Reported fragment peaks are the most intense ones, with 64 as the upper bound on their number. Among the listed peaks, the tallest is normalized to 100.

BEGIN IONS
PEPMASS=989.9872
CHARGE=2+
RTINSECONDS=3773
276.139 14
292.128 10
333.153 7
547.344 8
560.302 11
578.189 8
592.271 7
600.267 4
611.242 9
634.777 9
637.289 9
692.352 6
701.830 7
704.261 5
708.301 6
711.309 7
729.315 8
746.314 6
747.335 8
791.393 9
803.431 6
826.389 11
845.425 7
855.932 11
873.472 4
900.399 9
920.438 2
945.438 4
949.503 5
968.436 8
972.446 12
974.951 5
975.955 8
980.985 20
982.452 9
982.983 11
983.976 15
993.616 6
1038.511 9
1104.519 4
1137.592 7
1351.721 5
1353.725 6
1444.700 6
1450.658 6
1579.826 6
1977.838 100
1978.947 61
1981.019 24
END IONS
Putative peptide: GDVQNNTLTYALEVQDAK
Match probability: 90%
Modified residues: none; Bond coverage: 6 of 17; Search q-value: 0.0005; Protein match: Translocation and assembly module TamB C-terminal domain-containing protein (SAMN05444388_11394, A0A1M5UCF7); Position in protein: 910-927
Fragment assignments:
  560.302 y5
  611.242 b6-NH3
  711.309 b7-H2O
  729.315 b7
  845.425 y15-H2O(2+)
  873.472 y8
  980.985 precursor-H2O(2+)
  1137.592 y10
  1351.721 y12
  1579.826 y14

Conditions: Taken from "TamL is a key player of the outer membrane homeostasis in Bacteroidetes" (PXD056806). The biological material was derived from Flavobacterium johnsoniae. The sample: medium: CYE medium. Proteins were subjected to digestion with trypsin. Note that the instrument was timsTOF Pro.